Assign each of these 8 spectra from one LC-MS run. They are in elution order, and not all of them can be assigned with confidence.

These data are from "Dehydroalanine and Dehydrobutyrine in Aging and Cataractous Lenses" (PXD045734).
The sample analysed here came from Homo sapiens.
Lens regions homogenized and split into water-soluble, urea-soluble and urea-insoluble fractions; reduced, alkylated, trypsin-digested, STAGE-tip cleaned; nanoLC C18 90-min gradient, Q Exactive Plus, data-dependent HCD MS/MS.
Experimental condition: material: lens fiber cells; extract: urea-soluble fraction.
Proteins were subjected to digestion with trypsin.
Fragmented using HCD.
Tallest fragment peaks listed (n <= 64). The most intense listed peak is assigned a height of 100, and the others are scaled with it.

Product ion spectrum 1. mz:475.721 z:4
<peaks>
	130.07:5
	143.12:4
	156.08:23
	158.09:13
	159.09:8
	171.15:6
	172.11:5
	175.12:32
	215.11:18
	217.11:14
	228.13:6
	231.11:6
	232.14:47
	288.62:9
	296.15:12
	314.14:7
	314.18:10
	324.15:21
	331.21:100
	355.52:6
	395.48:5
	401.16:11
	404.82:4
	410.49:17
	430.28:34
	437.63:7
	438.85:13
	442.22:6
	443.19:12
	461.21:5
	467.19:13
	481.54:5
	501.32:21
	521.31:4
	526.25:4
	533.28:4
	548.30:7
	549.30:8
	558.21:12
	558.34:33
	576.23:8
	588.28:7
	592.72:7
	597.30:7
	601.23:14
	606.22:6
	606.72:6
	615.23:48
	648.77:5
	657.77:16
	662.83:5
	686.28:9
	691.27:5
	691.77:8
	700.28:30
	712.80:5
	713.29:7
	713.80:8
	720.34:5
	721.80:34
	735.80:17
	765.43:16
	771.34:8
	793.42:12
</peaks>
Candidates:
* HWHDMELQNLGAVVGR with a calcium ion in place of two protons (+37.947 Da) (unlocalised) (probable)
Marked peaks:
<peaks>
	130.07:5 <?>
	143.12:4 <?>
	156.08:23 <?>
	158.09:13 <y1-NH3>
	159.09:8 <Imm-W>
	171.15:6 <?>
	172.11:5 <?>
	175.12:32 <y1>
	215.11:18 <y2-NH3>
	217.11:14 <?>
	228.13:6 <int. NL>
	231.11:6 <b3 2+>
	232.14:47 <y2>
	288.62:9 <b4 2+>
	296.15:12 <a2>
	314.14:7 <?>
	314.18:10 <y3-NH3>
	324.15:21 <b2>
	331.21:100 <y3>
	355.52:6 <?>
	395.48:5 <?>
	401.16:11 <?>
	404.82:4 <?>
	410.49:17 <b9 3+>
	430.28:34 <y4>
	437.63:7 <b6 2+>
	438.85:13 <?>
	442.22:6 <?>
	443.19:12 <b3-H2O>
	461.21:5 <b3>
	467.19:13 <b11 3+>
	481.54:5 <?>
	501.32:21 <y5>
	521.31:4 <?>
	526.25:4 <y14 3+>
	533.28:4 <?>
	548.30:7 <?>
	549.30:8 <?>
	558.21:12 <b8 2+>
	558.34:33 <y6>
	576.23:8 <b4>
	588.28:7 <y15 3+>
	592.72:7 <?>
	597.30:7 <y11 2+>
	601.23:14 <?>
	606.22:6 <b9-H2O 2+>
	606.72:6 <b9-NH3 2+>
	615.23:48 <b9 2+>
	648.77:5 <?>
	657.77:16 <?>
	662.83:5 <?>
	686.28:9 <?>
	691.27:5 <b11-H2O 2+>
	691.77:8 <b11-NH3 2+>
	700.28:30 <b11 2+>
	712.80:5 <?>
	713.29:7 <?>
	713.80:8 <?>
	720.34:5 <y13 2+>
	721.80:34 <?>
	735.80:17 <b12 2+>
	765.43:16 <?>
	771.34:8 <?>
	793.42:12 <?>
</peaks>

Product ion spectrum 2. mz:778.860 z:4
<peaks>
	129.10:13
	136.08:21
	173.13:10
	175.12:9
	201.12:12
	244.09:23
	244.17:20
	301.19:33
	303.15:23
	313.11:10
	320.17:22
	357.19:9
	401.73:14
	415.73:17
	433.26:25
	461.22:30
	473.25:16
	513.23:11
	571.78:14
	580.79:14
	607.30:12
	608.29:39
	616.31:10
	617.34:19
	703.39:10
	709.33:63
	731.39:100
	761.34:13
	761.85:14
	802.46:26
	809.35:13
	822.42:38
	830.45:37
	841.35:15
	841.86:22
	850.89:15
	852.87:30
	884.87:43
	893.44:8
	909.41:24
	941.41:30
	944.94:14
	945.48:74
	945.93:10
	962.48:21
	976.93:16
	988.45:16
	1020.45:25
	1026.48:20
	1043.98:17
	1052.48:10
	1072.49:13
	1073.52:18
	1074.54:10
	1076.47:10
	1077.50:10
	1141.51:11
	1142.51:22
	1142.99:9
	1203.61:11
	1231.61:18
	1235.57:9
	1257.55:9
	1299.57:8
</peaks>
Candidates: unidentified

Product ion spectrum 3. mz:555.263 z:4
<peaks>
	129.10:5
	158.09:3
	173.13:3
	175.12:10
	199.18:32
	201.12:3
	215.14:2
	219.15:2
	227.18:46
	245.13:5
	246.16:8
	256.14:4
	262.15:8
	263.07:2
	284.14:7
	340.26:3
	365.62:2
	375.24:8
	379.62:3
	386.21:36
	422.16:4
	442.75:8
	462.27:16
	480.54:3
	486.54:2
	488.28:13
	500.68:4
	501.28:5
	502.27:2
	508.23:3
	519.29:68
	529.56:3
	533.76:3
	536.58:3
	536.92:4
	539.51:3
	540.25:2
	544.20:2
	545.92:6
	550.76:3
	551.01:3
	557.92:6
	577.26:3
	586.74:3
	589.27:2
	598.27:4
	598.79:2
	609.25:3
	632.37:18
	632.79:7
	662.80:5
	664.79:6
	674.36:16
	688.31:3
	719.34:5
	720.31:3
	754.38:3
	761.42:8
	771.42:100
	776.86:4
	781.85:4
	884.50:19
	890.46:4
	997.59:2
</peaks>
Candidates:
* M(+15.99)DLESQIESLKEELGSLSR with a potassium ion in place of a proton (+37.956 Da) (unlocalised) (probable)
Marked peaks:
<peaks>
	129.10:5 <?>
	158.09:3 <y1-NH3>
	173.13:3 <?>
	175.12:10 <y1>
	199.18:32 <?>
	201.12:3 <?>
	215.14:2 <?>
	219.15:2 <?>
	227.18:46 <?>
	245.13:5 <y2-NH3>
	246.16:8 <?>
	256.14:4 <?>
	262.15:8 <y2>
	263.07:2 <b2>
	284.14:7 <?>
	340.26:3 <?>
	365.62:2 <?>
	375.24:8 <y3>
	379.62:3 <?>
	386.21:36 <?>
	422.16:4 <?>
	442.75:8 <?>
	462.27:16 <y4>
	480.54:3 <?>
	486.54:2 <?>
	488.28:13 <?>
	500.68:4 <?>
	501.28:5 <y5-H2O>
	502.27:2 <?>
	508.23:3 <?>
	519.29:68 <y5>
	529.56:3 <?>
	533.76:3 <?>
	536.58:3 <?>
	536.92:4 <?>
	539.51:3 <?>
	540.25:2 <?>
	544.20:2 <?>
	545.92:6 <?>
	550.76:3 <p-H2O 4+>
	551.01:3 <p-NH3 4+>
	557.92:6 <?>
	577.26:3 <?>
	586.74:3 <?>
	589.27:2 <?>
	598.27:4 <?>
	598.79:2 <?>
	609.25:3 <?>
	632.37:18 <y6>
	632.79:7 <?>
	662.80:5 <?>
	664.79:6 <b11 2+>
	674.36:16 <y12 2+>
	688.31:3 <?>
	719.34:5 <?>
	720.31:3 <b12-H2O 2+>
	754.38:3 <?>
	761.42:8 <y7>
	771.42:100 <?>
	776.86:4 <?>
	781.85:4 <?>
	884.50:19 <?>
	890.46:4 <y8>
	997.59:2 <?>
</peaks>

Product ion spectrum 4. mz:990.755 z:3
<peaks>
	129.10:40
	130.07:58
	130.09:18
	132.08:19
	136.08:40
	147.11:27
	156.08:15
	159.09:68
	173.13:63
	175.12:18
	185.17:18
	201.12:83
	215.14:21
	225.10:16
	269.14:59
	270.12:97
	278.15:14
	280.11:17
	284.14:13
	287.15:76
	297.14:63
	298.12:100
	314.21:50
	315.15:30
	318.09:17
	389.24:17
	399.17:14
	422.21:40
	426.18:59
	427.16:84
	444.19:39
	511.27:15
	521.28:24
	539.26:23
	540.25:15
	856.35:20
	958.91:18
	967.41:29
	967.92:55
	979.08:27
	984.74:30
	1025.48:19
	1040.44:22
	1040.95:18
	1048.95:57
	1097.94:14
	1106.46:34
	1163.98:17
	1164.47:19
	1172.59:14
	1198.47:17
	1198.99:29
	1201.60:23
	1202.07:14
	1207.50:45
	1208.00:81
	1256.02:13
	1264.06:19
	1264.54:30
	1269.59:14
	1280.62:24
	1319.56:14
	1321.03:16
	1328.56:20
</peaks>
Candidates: unidentified

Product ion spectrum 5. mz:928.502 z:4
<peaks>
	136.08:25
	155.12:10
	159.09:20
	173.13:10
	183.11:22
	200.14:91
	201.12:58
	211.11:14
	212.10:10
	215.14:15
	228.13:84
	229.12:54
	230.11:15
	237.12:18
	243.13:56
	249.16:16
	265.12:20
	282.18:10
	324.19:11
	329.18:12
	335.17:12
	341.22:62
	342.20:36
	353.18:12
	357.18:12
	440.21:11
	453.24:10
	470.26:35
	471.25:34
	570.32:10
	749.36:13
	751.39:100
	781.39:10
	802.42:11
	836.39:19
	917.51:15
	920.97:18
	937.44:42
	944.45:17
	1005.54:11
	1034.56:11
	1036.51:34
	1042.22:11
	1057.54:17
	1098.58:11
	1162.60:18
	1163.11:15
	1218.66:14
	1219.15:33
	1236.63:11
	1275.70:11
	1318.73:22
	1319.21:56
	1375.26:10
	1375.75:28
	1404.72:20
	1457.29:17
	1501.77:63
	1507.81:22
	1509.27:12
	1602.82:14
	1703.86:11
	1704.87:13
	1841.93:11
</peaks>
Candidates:
* NLLEVQTYISILQQ(+0.98)IIHTTPPASIVTSGMREEK (favoured)
* NLLEVQTYISILQ(+0.98)QIIHTTPPASIVTSGMREEK (outside chance)
Marked peaks for the first candidate:
<peaks>
	136.08:25 <Imm-Y>
	155.12:10 <?>
	159.09:20 <?>
	173.13:10 <int. IS-CO>
	183.11:22 <int. IS-H2O>
	200.14:91 <a2>
	201.12:58 <int. IS>
	211.11:14 <b2-NH3>
	212.10:10 <int. QT-H2O>
	215.14:15 <int. LE-CO>
	228.13:84 <b2>
	229.12:54 <int. EV>
	230.11:15 <int. QT>
	237.12:18 <int. TY-CO>
	243.13:56 <int. LE>
	249.16:16 <?>
	265.12:20 <int. TY>
	282.18:10 <?>
	324.19:11 <b3-NH3>
	329.18:12 <int. VQT>
	335.17:12 <?>
	341.22:62 <b3>
	342.20:36 <?>
	353.18:12 <int. PPAS>
	357.18:12 <int. EVQ>
	440.21:11 <?>
	453.24:10 <b4-NH3>
	470.26:35 <b4>
	471.25:34 <?>
	570.32:10 <?>
	749.36:13 <y6>
	751.39:100 <y14 2+>
	781.39:10 <b7-NH3>
	802.42:11 <?>
	836.39:19 <y7>
	917.51:15 <y25 3+>
	920.97:18 <y17 2+>
	937.44:42 <y8>
	944.45:17 <?>
	1005.54:11 <y27 3+>
	1034.56:11 <?>
	1036.51:34 <y9>
	1042.22:11 <?>
	1057.54:17 <b9-NH3>
	1098.58:11 <y20 2+>
	1162.60:18 <y21 2+>
	1163.11:15 <?>
	1218.66:14 <?>
	1219.15:33 <y22 2+>
	1236.63:11 <y11>
	1275.70:11 <y23 2+>
	1318.73:22 <?>
	1319.21:56 <y24 2+>
	1375.26:10 <?>
	1375.75:28 <y25 2+>
	1404.72:20 <y13>
	1457.29:17 <y26 2+>
	1501.77:63 <y14>
	1507.81:22 <y27 2+>
	1509.27:12 <?>
	1602.82:14 <y15>
	1703.86:11 <y16>
	1704.87:13 <y16 iso1>
	1841.93:11 <?>
</peaks>

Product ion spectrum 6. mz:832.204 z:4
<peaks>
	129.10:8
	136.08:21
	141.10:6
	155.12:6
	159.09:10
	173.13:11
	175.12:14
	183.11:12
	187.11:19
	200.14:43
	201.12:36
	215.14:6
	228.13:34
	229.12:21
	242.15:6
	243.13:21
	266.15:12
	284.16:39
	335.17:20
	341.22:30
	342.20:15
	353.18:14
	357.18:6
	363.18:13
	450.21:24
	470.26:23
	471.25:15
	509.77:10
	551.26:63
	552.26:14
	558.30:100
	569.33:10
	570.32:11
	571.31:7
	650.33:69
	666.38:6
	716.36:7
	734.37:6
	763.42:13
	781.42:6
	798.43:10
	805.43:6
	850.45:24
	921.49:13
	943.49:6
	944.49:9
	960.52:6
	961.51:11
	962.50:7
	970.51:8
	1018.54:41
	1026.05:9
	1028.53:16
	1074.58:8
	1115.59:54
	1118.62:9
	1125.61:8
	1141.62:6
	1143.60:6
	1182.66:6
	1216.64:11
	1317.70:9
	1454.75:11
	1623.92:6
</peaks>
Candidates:
* NLLEVQTYISILQ(+0.98)QIIHTTPPASIVTSGMR at M+1 (probable)
Marked peaks:
<peaks>
	129.10:8 <?>
	136.08:21 <Imm-Y>
	141.10:6 <?>
	155.12:6 <?>
	159.09:10 <?>
	173.13:11 <int. IS-CO>
	175.12:14 <y1>
	183.11:12 <int. IS-H2O>
	187.11:19 <?>
	200.14:43 <a2>
	201.12:36 <int. IS>
	215.14:6 <int. LE-CO>
	228.13:34 <b2>
	229.12:21 <int. EV>
	242.15:6 <int. QI>
	243.13:21 <int. LE>
	266.15:12 <int. PPA>
	284.16:39 <?>
	335.17:20 <?>
	341.22:30 <b3>
	342.20:15 <int. LEV>
	353.18:14 <int. PPAS>
	357.18:6 <int. EVQ>
	363.18:13 <y3>
	450.21:24 <y4>
	470.26:23 <b4>
	471.25:15 <?>
	509.77:10 <y10 2+>
	551.26:63 <y5>
	552.26:14 <?>
	558.30:100 <y11 2+>
	569.33:10 <b5>
	570.32:11 <?>
	571.31:7 <?>
	650.33:69 <y6>
	666.38:6 <?>
	716.36:7 <?>
	734.37:6 <?>
	763.42:13 <y7>
	781.42:6 <?>
	798.43:10 <b7>
	805.43:6 <?>
	850.45:24 <y8>
	921.49:13 <y9>
	943.49:6 <b8-H2O>
	944.49:9 <b8-H2O iso1>
	960.52:6 <?>
	961.51:11 <b8>
	962.50:7 <?>
	970.51:8 <?>
	1018.54:41 <y10>
	1026.05:9 <y19 2+>
	1028.53:16 <?>
	1074.58:8 <b9>
	1115.59:54 <y11>
	1118.62:9 <?>
	1125.61:8 <?>
	1141.62:6 <?>
	1143.60:6 <b10-H2O>
	1182.66:6 <y22 2+>
	1216.64:11 <y12>
	1317.70:9 <y13>
	1454.75:11 <y14>
	1623.92:6 <?>
</peaks>

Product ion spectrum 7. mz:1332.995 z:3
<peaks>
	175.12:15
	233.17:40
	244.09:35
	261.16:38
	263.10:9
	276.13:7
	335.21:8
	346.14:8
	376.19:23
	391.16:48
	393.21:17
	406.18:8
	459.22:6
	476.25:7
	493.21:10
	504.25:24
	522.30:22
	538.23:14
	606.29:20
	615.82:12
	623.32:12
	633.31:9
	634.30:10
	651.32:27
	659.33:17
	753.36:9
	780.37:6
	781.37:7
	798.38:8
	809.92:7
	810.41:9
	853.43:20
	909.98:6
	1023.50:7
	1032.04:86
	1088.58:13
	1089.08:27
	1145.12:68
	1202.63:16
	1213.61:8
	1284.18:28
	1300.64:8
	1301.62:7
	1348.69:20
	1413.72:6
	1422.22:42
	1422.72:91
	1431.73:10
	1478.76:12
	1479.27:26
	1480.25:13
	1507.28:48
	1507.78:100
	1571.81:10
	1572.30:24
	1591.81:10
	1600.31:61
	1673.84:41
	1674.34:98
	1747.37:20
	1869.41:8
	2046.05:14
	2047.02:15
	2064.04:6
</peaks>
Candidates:
* LFDQFFGEGLFEYDLLPFLSSTISPYYRQ(+0.98)SLFR (probable)
Marked peaks:
<peaks>
	175.12:15 <y1>
	233.17:40 <a2>
	244.09:35 <int. DQ>
	261.16:38 <b2>
	263.10:9 <int. FD>
	276.13:7 <int. QF>
	335.21:8 <?>
	346.14:8 <?>
	376.19:23 <b3>
	391.16:48 <int. FDQ>
	393.21:17 <?>
	406.18:8 <?>
	459.22:6 <?>
	476.25:7 <a4>
	493.21:10 <?>
	504.25:24 <b4>
	522.30:22 <y4>
	538.23:14 <int. FDQF>
	606.29:20 <?>
	615.82:12 <y9 2+>
	623.32:12 <a5>
	633.31:9 <b5-H2O>
	634.30:10 <?>
	651.32:27 <b5>
	659.33:17 <y10 2+>
	753.36:9 <?>
	780.37:6 <b6-H2O>
	781.37:7 <?>
	798.38:8 <b6>
	809.92:7 <y13 2+>
	810.41:9 <y13 2+ iso1>
	853.43:20 <y14 2+>
	909.98:6 <y15 2+>
	1023.50:7 <?>
	1032.04:86 <y17 2+>
	1088.58:13 <y18 2+>
	1089.08:27 <y18 2+ iso1>
	1145.12:68 <y19 2+>
	1202.63:16 <y20 2+>
	1213.61:8 <y9-NH3>
	1284.18:28 <y21 2+>
	1300.64:8 <y10-NH3>
	1301.62:7 <b11>
	1348.69:20 <y22 2+>
	1413.72:6 <y11-NH3>
	1422.22:42 <y23 2+>
	1422.72:91 <y23 2+ iso1>
	1431.73:10 <?>
	1478.76:12 <y24 2+>
	1479.27:26 <y24 2+ iso1>
	1480.25:13 <?>
	1507.28:48 <y25 2+>
	1507.78:100 <y25 2+ iso1>
	1571.81:10 <y26 2+>
	1572.30:24 <y26 2+ iso1>
	1591.81:10 <y27-NH3 2+>
	1600.31:61 <y27 2+>
	1673.84:41 <b28 2+>
	1674.34:98 <b28 2+ iso1>
	1747.37:20 <y29 2+>
	1869.41:8 <?>
	2046.05:14 <y17-NH3>
	2047.02:15 <?>
	2064.04:6 <?>
</peaks>

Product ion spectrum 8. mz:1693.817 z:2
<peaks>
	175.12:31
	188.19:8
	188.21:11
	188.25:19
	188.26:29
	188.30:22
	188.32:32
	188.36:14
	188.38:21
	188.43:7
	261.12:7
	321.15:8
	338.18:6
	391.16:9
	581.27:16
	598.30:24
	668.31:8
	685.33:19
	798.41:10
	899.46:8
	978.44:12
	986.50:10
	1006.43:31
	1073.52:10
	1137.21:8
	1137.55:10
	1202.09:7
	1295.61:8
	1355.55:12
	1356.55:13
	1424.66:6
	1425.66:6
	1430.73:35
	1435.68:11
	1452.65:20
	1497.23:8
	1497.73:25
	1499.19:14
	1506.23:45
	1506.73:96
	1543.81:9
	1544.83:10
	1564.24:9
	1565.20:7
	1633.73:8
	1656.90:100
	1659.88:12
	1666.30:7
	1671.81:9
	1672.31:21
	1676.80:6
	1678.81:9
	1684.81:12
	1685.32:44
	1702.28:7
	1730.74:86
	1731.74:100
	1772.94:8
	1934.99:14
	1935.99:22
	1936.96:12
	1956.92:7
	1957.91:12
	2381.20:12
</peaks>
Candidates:
* LFDQFFGEGLFEYDLLPFLSSTISPYYR and a sodium ion in place of a proton (+21.982 Da), position not fixed by the fragments (probable)
Marked peaks:
<peaks>
	175.12:31 <y1>
	188.19:8 <?>
	188.21:11 <?>
	188.25:19 <?>
	188.26:29 <?>
	188.30:22 <?>
	188.32:32 <?>
	188.36:14 <?>
	188.38:21 <?>
	188.43:7 <?>
	261.12:7 <int. PY>
	321.15:8 <y2-NH3>
	338.18:6 <y2>
	391.16:9 <int. FDQ>
	581.27:16 <y4-NH3>
	598.30:24 <y4>
	668.31:8 <y5-NH3>
	685.33:19 <y5>
	798.41:10 <y6>
	899.46:8 <y7>
	978.44:12 <a8>
	986.50:10 <y8>
	1006.43:31 <b8>
	1073.52:10 <y9>
	1137.21:8 <?>
	1137.55:10 <?>
	1202.09:7 <?>
	1295.61:8 <?>
	1355.55:12 <?>
	1356.55:13 <?>
	1424.66:6 <a12>
	1425.66:6 <a12 iso1>
	1430.73:35 <y12>
	1435.68:11 <?>
	1452.65:20 <b12>
	1497.23:8 <y25-H2O 2+>
	1497.73:25 <y25-NH3 2+>
	1499.19:14 <?>
	1506.23:45 <y25 2+>
	1506.73:96 <y25 2+ iso1>
	1543.81:9 <y13>
	1544.83:10 <?>
	1564.24:9 <?>
	1565.20:7 <?>
	1633.73:8 <?>
	1656.90:100 <y14>
	1659.88:12 <?>
	1666.30:7 <?>
	1671.81:9 <?>
	1672.31:21 <?>
	1676.80:6 <?>
	1678.81:9 <?>
	1684.81:12 <p-H2O 2+>
	1685.32:44 <p-NH3 2+>
	1702.28:7 <?>
	1730.74:86 <b14>
	1731.74:100 <b14 iso1>
	1772.94:8 <?>
	1934.99:14 <y16>
	1935.99:22 <y16 iso1>
	1936.96:12 <?>
	1956.92:7 <b16>
	1957.91:12 <?>
	2381.20:12 <y20>
</peaks>